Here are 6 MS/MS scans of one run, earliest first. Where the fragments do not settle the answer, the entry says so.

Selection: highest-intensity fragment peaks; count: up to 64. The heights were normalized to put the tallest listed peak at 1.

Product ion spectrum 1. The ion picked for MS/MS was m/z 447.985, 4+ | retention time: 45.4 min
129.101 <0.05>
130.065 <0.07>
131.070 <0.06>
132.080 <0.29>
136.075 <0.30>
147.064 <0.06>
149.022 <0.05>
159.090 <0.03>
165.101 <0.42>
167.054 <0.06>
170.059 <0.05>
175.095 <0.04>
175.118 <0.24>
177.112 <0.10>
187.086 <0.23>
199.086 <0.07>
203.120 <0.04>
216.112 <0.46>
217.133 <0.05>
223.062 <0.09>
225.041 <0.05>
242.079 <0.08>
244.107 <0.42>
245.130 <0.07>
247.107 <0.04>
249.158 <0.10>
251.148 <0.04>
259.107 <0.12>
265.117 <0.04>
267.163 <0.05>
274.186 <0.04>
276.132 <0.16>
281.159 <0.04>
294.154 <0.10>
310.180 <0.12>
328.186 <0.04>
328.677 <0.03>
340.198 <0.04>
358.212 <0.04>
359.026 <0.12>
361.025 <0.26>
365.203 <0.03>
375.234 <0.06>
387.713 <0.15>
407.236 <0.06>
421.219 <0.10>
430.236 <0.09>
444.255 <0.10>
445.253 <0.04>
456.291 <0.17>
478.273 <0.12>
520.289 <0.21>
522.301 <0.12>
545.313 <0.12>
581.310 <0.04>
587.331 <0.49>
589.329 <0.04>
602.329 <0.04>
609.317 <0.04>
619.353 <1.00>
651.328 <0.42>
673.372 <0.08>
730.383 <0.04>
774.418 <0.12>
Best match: GVHLAMEYLTQQNKR as its M+1 isotope
Probability correct: 99%
Intensity explained: 18% | Measured neutral mass: 1787.911 Da (M+1 peak)
Assignments: 136.08 (imm. Y), 175.12 (y1+), 387.71 (y6++), 545.31 (y4+), 774.42 (y6+), 478.27 (b5+), 444.26 (y7++), 294.15 (b3+), 673.37 (y5+), 407.24 (b4+), 129.10 (a2+), 609.32 (b6+), 328.68 (y5-NH3++)

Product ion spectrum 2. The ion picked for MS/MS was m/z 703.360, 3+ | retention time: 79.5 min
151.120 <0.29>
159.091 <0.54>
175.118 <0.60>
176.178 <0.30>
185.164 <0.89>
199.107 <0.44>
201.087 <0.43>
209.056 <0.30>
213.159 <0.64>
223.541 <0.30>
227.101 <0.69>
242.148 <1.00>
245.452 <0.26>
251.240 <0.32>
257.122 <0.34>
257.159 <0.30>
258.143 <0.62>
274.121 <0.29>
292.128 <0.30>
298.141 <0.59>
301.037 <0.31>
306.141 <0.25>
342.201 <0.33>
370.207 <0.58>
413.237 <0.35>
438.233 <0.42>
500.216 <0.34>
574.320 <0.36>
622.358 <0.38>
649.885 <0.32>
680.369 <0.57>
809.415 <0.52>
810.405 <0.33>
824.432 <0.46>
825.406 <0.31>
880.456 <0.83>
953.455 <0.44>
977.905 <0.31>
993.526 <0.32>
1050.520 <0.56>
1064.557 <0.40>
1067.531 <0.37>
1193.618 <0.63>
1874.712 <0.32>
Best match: IQQLKEWMPEAMAIYQK as its M+1 isotope
Probability correct: 90%
Intensity explained: 31% | Measured neutral mass: 2107.058 Da (M+1 peak)
Assignments: 242.15 (b2+), 258.14 (y2-NH3+), 298.14 (internal-PEA), 370.21 (b3+), 1050.52 (y9+), 159.09 (imm. W), 824.43 (y7+), 438.23 (y3+), 622.36 (y5+), 500.22 (internal-PEAMA), 257.16 (y2-H2O+), 274.12 (internal-AMA)

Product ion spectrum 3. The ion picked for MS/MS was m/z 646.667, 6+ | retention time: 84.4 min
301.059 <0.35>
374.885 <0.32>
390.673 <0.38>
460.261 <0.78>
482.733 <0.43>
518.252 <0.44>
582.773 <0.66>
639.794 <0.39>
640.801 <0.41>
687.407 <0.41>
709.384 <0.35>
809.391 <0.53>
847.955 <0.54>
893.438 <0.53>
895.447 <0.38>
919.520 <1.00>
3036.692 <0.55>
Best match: HAYHDVGLAAENLVLQATALGLASHQM[Oxidation]AGYHVDKVR as its M+3 isotope
Probability correct: 55%
Measured neutral mass: 3873.958 Da (M+3 peak)
Assignments: 582.77 (b11++), 518.25 (b10++), 482.73 (b9++), 639.79 (b12++), 390.67 (b7++)

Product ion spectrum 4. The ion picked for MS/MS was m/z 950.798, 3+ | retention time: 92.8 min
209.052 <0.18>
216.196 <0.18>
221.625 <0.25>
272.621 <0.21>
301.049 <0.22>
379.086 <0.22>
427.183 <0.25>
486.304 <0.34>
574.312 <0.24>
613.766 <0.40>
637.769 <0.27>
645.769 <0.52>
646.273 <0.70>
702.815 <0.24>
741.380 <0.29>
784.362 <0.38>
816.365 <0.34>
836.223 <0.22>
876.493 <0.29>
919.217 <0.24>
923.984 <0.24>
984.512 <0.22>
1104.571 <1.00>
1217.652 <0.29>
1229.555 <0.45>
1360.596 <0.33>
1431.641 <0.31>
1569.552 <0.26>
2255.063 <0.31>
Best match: GRWEM[Oxidation]AHYQDLLDIPMYNIPTIR as its M+2 isotope
Probability correct: 55%
Measured neutral mass: 2849.372 Da (M+2 peak)
Assignments: 1104.57 (y9+), 646.27 (b10++ iso1), 645.77 (b10++), 486.30 (y4+), 816.37 (b13++), 876.49 (y7+)

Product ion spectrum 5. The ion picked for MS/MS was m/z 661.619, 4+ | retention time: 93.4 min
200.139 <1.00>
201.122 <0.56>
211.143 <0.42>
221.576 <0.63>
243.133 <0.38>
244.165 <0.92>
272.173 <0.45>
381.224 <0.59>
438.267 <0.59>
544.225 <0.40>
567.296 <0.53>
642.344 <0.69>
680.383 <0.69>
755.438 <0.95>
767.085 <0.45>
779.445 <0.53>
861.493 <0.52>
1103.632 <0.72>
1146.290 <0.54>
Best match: VGKELDLISVQDEIGPGLVLWHPK as its M+1 isotope
Probability correct: 90%
Intensity explained: 62% | Measured neutral mass: 2642.447 Da (M+1 peak)
Assignments: 755.44 (b7+), 244.17 (y2+), 1103.63 (y10+), 680.38 (y5+), 642.34 (b6+), 381.22 (y3+), 438.27 (y7-NH3++), 201.12 (internal-IS), 567.30 (y4+), 779.45 (y6+), 243.13 (internal-EL)

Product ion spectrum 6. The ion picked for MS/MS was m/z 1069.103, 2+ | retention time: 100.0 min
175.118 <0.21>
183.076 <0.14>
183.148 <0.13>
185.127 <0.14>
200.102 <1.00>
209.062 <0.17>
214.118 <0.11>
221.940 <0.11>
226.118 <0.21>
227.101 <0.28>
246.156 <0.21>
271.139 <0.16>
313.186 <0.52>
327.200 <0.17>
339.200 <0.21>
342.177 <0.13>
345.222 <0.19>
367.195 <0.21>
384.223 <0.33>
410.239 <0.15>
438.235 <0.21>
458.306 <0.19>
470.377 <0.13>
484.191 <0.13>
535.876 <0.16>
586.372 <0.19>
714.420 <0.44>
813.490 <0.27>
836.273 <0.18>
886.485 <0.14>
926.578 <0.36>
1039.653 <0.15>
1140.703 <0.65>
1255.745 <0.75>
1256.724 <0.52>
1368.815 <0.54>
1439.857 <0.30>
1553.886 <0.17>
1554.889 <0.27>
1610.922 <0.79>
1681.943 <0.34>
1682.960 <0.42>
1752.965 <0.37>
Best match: AQLAAAGNALDTLLVQQIVAR as its M+1 isotope
Probability correct: 99%
Intensity explained: 79% | Measured neutral mass: 2136.191 Da (M+1 peak)
Assignments: 200.10 (b2+), 1610.92 (y15+), 1255.75 (y11+), 1140.70 (y10+), 1368.82 (y12+), 313.19 (b3+), 714.42 (y6+), 1682.96 (y16+ iso1), 1752.97 (y17+), 926.58 (y8+), 1681.94 (y16+), 384.22 (b4+), 1439.86 (y13+), 813.49 (y7+), 1554.89 (y14+ iso1), 438.24 (b5-NH3+), 246.16 (y2+), 367.20 (b4-NH3+), 175.12 (y1+), 345.22 (y3+), 458.31 (y4+), 586.37 (y5+), 327.20 (internal-LAAA), 1553.89 (y14+), 271.14 (internal-AAAG), 1039.65 (y9+), 183.08 (b2-NH3+), 185.13 (internal-LA), 214.12 (internal-AAA)

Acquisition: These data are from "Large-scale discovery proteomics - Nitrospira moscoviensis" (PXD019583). This one is from Nitrospira moscoviensis. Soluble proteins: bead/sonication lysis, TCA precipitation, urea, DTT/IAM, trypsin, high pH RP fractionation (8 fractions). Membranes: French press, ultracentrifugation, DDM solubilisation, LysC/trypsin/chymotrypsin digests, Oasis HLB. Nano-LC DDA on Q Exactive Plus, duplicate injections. Experimental condition: run type: fraction series; strain: M-1; genome: NZ_CP011801.1; material: cells; medium: NOB mineral salts medium with nitrite; setting: membrane bioreactor, steady state; extract: soluble protein fraction, high pH reversed-phase fractionated; fraction: high pH fraction 7. Peptides were generated by digestion with trypsin.